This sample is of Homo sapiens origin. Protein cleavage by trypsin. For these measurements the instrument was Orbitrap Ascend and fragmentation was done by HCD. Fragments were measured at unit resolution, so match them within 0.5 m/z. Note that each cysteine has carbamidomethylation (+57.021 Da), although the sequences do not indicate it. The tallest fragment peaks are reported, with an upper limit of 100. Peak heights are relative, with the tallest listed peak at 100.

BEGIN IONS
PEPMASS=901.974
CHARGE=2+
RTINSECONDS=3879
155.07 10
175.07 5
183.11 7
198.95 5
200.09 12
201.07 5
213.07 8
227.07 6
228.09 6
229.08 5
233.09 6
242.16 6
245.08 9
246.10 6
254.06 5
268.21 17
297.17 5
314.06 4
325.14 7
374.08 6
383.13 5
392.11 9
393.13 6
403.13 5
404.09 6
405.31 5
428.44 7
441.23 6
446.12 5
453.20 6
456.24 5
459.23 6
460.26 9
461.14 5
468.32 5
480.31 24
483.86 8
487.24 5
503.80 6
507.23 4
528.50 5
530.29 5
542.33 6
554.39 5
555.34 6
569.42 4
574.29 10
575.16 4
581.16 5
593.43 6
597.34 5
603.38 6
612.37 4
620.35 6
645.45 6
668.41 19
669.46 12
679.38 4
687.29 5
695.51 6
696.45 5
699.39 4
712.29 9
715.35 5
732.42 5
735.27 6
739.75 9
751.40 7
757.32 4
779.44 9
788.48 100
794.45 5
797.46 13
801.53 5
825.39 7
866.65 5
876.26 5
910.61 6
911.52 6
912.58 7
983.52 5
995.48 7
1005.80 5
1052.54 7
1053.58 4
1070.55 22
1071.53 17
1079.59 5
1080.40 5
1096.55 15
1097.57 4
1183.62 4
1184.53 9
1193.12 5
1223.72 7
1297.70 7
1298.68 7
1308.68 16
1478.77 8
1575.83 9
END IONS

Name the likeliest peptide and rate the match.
{"NLPPEEQMISALPDIK(+8.01)": "very strong, 99%"}

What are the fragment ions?
mz,ion
155.07,y1+
200.09,a2+
228.09,b2+
268.21,y2+
297.17,a3+
325.14,b3+
383.13,y3+
480.31,y4+
593.43,y5+
739.75,y13++
751.40,y7+
779.44,y14-H2O++
788.48,y14++
995.48,y9+
1052.54,b9+
1053.58,b9+ isotope
1478.77,y13+
1575.83,y14+

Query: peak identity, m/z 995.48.
mz=995.48; ion=y9+; description=the last 9 residues (MISALPDIK), charge 1+

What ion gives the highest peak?
At m/z 788.48 the ion is y14++, which denotes the last 14 residues (PPEEQMISALPDIK), charge 2+.

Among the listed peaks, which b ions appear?
b2, b3 and b9.